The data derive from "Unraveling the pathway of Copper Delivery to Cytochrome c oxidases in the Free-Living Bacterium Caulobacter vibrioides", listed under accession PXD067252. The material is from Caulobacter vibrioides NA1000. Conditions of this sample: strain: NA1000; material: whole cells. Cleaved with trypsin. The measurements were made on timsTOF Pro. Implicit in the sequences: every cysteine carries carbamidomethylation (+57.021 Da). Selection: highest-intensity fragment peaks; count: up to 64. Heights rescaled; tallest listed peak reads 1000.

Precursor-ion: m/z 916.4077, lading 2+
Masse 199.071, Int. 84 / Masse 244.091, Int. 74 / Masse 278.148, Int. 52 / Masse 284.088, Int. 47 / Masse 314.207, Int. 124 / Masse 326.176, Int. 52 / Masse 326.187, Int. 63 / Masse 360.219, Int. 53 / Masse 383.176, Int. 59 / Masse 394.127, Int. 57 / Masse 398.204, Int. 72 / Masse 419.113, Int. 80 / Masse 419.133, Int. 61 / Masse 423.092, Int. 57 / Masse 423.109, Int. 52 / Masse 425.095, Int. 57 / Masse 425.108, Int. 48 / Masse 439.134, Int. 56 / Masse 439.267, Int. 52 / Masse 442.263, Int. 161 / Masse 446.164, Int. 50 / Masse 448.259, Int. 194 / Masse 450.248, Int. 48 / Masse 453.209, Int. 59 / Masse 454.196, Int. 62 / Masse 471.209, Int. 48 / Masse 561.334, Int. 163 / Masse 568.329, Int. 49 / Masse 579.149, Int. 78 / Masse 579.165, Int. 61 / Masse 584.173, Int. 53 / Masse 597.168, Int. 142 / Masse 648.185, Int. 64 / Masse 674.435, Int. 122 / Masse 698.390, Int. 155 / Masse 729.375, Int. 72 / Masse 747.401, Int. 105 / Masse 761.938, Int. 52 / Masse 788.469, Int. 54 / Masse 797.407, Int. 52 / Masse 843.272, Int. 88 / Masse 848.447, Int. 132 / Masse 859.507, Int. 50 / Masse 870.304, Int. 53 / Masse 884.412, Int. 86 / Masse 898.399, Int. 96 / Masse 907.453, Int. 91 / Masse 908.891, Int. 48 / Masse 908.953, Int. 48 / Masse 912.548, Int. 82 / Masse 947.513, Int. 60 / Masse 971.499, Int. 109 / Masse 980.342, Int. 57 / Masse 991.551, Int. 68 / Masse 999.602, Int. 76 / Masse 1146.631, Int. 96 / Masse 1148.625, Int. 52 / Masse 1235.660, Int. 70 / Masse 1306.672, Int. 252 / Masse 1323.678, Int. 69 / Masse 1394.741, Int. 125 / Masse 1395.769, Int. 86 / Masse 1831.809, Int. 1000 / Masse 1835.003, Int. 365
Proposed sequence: M(ox)DCSSSSAMANLIGIMK (99%)
PTMs: oxidation on M1; Chemical formula: C72H126N20O27S4; Theoretical neutral mass: 1830.7984 Da; Precursor error: +1.3 ppm; Matched intensity: 35%; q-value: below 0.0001; Organism: Caulobacter vibrioides; Measured neutral mass: 1830.801 Da
Explained peaks:
Masse 199.071, Int. 84 b2-64 / Masse 244.091, Int. 74 ? / Masse 278.148, Int. 52 y2 / Masse 284.088, Int. 47 ? / Masse 314.207, Int. 124 ? / Masse 326.176, Int. 52 ? / Masse 326.187, Int. 63 ? / Masse 360.219, Int. 53 ? / Masse 383.176, Int. 59 ? / Masse 394.127, Int. 57 ? / Masse 398.204, Int. 72 ? / Masse 419.113, Int. 80 ? / Masse 419.133, Int. 61 ? / Masse 423.092, Int. 57 ? / Masse 423.109, Int. 52 ? / Masse 425.095, Int. 57 ? / Masse 425.108, Int. 48 ? / Masse 439.134, Int. 56 ? / Masse 439.267, Int. 52 ? / Masse 442.263, Int. 161 ? / Masse 446.164, Int. 50 ? / Masse 448.259, Int. 194 y4 / Masse 450.248, Int. 48 ? / Masse 453.209, Int. 59 ? / Masse 454.196, Int. 62 ? / Masse 471.209, Int. 48 ? / Masse 561.334, Int. 163 y5 / Masse 568.329, Int. 49 ? / Masse 579.149, Int. 78 b5-18 / Masse 579.165, Int. 61 ? / Masse 584.173, Int. 53 ? / Masse 597.168, Int. 142 b5 / Masse 648.185, Int. 64 ? / Masse 674.435, Int. 122 y6 / Masse 698.390, Int. 155 ? / Masse 729.375, Int. 72 ? / Masse 747.401, Int. 105 ? / Masse 761.938, Int. 52 ? / Masse 788.469, Int. 54 y7 / Masse 797.407, Int. 52 ? / Masse 843.272, Int. 88 ? / Masse 848.447, Int. 132 ? / Masse 859.507, Int. 50 y8 / Masse 870.304, Int. 53 ? / Masse 884.412, Int. 86 prec-64^2 / Masse 898.399, Int. 96 ? / Masse 907.453, Int. 91 ? / Masse 908.891, Int. 48 ? / Masse 908.953, Int. 48 ? / Masse 912.548, Int. 82 ? / Masse 947.513, Int. 60 ? / Masse 971.499, Int. 109 ? / Masse 980.342, Int. 57 b10-64 / Masse 991.551, Int. 68 ? / Masse 999.602, Int. 76 ? / Masse 1146.631, Int. 96 ? / Masse 1148.625, Int. 52 y11 / Masse 1235.660, Int. 70 y12 / Masse 1306.672, Int. 252 ? / Masse 1323.678, Int. 69 ? / Masse 1394.741, Int. 125 ? / Masse 1395.769, Int. 86 ? / Masse 1831.809, Int. 1000 prec / Masse 1835.003, Int. 365 ?